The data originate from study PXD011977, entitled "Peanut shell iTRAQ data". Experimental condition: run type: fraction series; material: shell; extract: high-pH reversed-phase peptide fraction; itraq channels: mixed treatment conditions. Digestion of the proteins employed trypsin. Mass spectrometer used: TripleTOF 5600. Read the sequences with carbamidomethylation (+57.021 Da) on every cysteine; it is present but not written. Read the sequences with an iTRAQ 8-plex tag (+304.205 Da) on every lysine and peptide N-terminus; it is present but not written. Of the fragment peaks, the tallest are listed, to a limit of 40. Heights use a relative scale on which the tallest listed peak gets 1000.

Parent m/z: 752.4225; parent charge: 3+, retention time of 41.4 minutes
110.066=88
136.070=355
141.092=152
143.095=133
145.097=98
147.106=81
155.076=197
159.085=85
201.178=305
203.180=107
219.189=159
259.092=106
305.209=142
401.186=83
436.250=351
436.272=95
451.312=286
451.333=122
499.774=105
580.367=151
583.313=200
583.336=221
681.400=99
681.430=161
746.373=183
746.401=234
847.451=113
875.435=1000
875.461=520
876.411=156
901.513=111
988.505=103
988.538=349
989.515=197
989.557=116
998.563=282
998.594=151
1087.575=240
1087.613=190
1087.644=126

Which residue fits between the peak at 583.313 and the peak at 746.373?
For a gap of 163.060, the match is tyrosine (Y), with residue mass 163.063.

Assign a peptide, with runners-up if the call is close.
1. MFYEIVVAPGYTEK	99%

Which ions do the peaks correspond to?
b4 (875.435), b1 (436.250), y1 (451.312), y6 (998.563), b6 (1087.575), p-H2O(3+) (746.401), b2 (583.313), b3 (746.373), y2 (580.367), cleaved tag (305.209), y6(2+) (499.774), b5 (988.505), y3 (681.400)